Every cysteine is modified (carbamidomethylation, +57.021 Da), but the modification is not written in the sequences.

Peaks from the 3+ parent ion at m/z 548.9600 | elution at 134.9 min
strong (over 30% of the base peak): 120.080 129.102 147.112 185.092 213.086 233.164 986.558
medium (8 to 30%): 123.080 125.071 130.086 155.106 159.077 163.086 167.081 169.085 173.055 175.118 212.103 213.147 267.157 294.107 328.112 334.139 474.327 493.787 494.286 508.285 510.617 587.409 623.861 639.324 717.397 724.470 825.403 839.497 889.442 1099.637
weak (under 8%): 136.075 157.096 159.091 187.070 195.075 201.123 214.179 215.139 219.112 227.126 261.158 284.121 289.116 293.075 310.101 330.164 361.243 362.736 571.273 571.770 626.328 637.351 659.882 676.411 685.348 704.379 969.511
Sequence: DPN[Deamidated]AFLFDHLLTLK - 0.80; else DPNAFLFDHLLTLK via the M+1 peak - 0.10
Protein match: Eukaryotic translation initiation factor 3 subunit M (EIF3M, Q7L2H7)
Fragment matches (best match):
m/z 120.08: imm(F)
m/z 129.10: y1-H2O+
m/z 130.09: y1-NH3+
m/z 147.11: y1+
m/z 159.08: int. N[Deamidated]A-CO
m/z 185.09: a2+
m/z 187.07: int. N[Deamidated]A
m/z 195.08: b2-H2O+
m/z 213.09: b2+
m/z 215.14: int. LT
m/z 219.11: int. AF
m/z 233.16: int. FL-CO
m/z 261.16: int. FL
m/z 284.12: int. PN[Deamidated]A
m/z 310.10: b3-H2O+
m/z 328.11: b3+
m/z 334.14: int. N[Deamidated]AF
m/z 361.24: y3+
m/z 362.74: y6++
m/z 474.33: y4+
m/z 493.79: y8++
m/z 494.29: y8++ isotope
m/z 510.62: y13+++
m/z 587.41: y5+
m/z 623.86: y10++
m/z 724.47: y6+
m/z 839.50: y7+
m/z 986.56: y8+
m/z 1099.64: y9+

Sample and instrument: The sample comes from Homo sapiens. Conditions of this sample: run type: fraction series; strain: HEK293; material: cells; dose: 1 mg peptide; fraction: 01. Proteins were digested with trypsin. Fragmentation was carried out by HCD.